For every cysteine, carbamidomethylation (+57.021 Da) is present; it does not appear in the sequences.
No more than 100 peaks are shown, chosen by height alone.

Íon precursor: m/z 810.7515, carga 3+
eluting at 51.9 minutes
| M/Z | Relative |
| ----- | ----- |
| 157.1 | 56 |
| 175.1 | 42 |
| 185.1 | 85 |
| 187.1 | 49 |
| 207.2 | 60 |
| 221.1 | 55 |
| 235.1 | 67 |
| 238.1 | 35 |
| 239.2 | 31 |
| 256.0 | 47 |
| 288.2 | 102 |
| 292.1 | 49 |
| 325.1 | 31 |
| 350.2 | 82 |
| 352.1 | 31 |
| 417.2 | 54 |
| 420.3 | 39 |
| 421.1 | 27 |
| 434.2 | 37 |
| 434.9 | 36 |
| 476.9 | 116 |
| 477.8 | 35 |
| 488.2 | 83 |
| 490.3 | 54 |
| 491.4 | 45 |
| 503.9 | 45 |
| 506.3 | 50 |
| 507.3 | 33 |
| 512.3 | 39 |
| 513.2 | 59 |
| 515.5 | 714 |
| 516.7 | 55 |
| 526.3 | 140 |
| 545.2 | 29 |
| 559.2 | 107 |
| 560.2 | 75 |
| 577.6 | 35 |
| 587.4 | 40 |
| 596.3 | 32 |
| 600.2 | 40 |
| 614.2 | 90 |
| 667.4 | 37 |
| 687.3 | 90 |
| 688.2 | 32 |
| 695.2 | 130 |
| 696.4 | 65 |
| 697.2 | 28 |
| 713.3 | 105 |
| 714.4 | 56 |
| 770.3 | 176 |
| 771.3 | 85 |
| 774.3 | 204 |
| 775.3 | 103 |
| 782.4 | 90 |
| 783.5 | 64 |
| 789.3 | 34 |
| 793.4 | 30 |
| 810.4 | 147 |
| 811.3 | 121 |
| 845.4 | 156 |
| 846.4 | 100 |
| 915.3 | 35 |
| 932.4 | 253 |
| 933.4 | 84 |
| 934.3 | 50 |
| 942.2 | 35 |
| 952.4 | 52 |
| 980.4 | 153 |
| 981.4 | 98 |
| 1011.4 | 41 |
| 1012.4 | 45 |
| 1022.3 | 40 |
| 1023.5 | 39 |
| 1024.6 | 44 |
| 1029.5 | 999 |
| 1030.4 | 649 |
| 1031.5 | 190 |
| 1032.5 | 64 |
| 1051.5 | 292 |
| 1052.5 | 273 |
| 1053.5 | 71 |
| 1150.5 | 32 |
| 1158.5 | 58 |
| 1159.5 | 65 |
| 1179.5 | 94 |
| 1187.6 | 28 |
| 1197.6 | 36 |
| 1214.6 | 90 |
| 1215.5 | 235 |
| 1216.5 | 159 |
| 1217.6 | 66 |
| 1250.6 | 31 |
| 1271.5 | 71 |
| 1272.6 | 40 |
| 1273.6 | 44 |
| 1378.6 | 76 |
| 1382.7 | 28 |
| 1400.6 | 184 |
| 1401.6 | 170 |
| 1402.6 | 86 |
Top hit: YVIHTVGPIAYGEPSASQAAELR with an M+1 precursor
Certainty: fairly high, 90%
Formula: C109H169N29O34
Calculated mass: 2428.2387 Da
Backbone bonds with an ion: 19 of 22
Taxon: Homo sapiens
Order taken from the database: Y1-H4
Annotation:
y1 +R	175.1
y2 +L	288.2
y3 +E	417.2
y4 +A	488.2
y5 +A	559.2
y6 +Q	687.3
y7 +S	774.3
y8 +A	845.4
y9 +S	932.4
y10 +P	1029.5
y10++	515.5
y11 +E	1158.5
y12 +G	1215.5
y13 +Y	1378.6
y15++ +IA	782.4
b4	513.2
b5 +T	614.2
b6 +V	713.3
b7 +G	770.3
b8++ +P	434.2
b9 +I	980.4
b10 +A	1051.5
b10++	526.3
b11 +Y	1214.6
b12 +G	1271.5
b13 +E	1400.6
y9-NH3	915.3
y10-H2O	1011.4
y10-NH3	1012.4
b5-H2O	596.3
b6-H2O	695.2
a2	235.1
y6 13C	688.2
b6-H2O 13C	696.4
b6 13C	714.4
b7 13C	771.3
y7 13C	775.3
y8 13C	846.4
y9 13C	933.4
b9 13C	981.4
y10 13C	1030.4
y12 13C	1216.5
b12 13C	1272.6
b13 13C	1401.6

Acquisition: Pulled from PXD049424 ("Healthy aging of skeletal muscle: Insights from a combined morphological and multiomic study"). Source species: Homo sapiens. The sample: material: skeletal muscle biopsy; clinical group: healthy (no neuromuscular disorder); extract: whole tissue protein lysate, tryptic digest. The peptides come from proteins digested with trypsin. Instrument used: Orbitrap Fusion Lumos. Fragmentation used: HCD. MS2 resolution: low (0.5 m/z tolerance).